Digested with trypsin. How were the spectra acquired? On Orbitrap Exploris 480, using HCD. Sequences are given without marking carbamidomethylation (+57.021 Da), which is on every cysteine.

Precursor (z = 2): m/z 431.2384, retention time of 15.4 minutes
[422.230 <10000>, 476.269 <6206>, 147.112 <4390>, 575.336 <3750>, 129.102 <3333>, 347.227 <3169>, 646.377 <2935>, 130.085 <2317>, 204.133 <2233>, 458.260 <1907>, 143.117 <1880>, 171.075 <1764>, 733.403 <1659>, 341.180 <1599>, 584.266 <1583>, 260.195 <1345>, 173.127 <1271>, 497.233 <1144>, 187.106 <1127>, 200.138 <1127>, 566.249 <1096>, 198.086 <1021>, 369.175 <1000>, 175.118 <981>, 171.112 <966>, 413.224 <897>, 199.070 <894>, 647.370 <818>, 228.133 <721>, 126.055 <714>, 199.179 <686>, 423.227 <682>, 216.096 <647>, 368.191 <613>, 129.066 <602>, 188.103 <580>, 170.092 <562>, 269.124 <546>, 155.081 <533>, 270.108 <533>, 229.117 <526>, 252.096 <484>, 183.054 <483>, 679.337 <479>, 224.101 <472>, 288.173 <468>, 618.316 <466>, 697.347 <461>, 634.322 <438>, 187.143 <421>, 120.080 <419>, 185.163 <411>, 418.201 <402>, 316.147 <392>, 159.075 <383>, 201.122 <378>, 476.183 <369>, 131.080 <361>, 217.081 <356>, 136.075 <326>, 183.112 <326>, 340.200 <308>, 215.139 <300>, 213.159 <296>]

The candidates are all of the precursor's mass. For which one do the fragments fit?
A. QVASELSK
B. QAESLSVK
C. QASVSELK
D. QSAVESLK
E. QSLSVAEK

Answer: D
Matched b and y ions by option: 5 for A, 2 for B, 6 for C, 9 for D and 4 for E.

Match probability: 0.99
What each peak is: parent-H2O++ (422.230), y4 (476.269), y1 (147.112), y5 (575.336), y1-H2O (129.102), y3 (347.227), y6 (646.377), y1-NH3 (130.085), y4-H2O (458.260), AV-CO internal (143.117), y7 (733.403), b6-H2O (584.266), y2 (260.195), SL-CO internal (173.127), b5-H2O (497.233), b2-H2O (198.086), b4-NH3 (369.175), AV internal (171.112), b2-NH3 (199.070), b2 (216.096), b4-H2O (368.191), a2 (188.103), b3-H2O (269.124), b3-NH3 (270.108), VE internal (229.117), y5++ (288.173), b7-H2O (697.347), VES internal (316.147), SA internal (159.075), SL internal (201.122), SA-CO internal (131.080), ES internal (217.081), SL-H2O internal (183.112)